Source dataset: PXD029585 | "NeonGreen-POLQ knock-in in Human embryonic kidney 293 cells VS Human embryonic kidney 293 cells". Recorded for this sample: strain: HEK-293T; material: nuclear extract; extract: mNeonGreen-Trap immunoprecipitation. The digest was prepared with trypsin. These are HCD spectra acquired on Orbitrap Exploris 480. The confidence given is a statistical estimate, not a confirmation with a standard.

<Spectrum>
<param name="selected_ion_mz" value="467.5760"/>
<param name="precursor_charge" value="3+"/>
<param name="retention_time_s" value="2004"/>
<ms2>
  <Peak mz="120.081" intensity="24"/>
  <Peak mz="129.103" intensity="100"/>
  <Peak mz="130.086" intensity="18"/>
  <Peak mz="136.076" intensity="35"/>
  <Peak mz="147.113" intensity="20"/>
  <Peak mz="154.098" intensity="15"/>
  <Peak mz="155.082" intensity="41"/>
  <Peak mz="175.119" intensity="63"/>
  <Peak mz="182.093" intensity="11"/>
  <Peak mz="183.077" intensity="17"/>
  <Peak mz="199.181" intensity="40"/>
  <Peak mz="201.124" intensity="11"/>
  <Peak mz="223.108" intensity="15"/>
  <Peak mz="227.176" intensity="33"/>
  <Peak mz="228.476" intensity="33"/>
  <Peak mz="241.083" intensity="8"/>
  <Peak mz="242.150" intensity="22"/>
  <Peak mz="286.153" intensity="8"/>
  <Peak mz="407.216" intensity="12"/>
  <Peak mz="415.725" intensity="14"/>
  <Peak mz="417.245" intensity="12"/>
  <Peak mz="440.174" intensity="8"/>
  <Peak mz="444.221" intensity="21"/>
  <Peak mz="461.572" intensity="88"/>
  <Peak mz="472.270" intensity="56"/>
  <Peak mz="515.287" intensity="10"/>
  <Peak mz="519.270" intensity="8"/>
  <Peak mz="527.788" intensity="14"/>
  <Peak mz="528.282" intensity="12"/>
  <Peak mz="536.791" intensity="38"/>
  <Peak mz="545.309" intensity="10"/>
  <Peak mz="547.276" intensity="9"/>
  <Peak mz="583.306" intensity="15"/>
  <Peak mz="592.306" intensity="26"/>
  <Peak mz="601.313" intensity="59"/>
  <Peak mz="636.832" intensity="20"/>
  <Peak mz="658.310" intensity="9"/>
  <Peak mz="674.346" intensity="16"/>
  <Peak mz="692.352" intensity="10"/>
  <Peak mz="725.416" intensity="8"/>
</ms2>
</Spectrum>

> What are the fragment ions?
{"y1": 175.119, "y3": 417.245, "y4": 545.309, "y5": 674.346, "y6(2+)": 415.725, "y7(2+)": 472.270, "y8(2+)": 536.791, "y9(2+)": 601.313, "y10(2+)": 636.832, "y2-H2O": 286.153, "y4-NH3": 528.282, "y6-NH3(2+)": 407.216, "y8-H2O(2+)": 527.788, "y9-H2O(2+)": 592.306, "b2-H2O": 182.093, "b2-NH3": 183.077, "b4-H2O": 440.174, "prec-H2O(3+)": 461.572, "int(QL)": 242.150}

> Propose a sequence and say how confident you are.
QAEELREQLER
Match probability: 99%
Other possibilities: none found

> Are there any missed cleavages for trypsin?
1 (after R6).

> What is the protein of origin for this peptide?
Centrosomal protein of 131 kDa (CEP131, Q9UPN4), residues 751 to 761.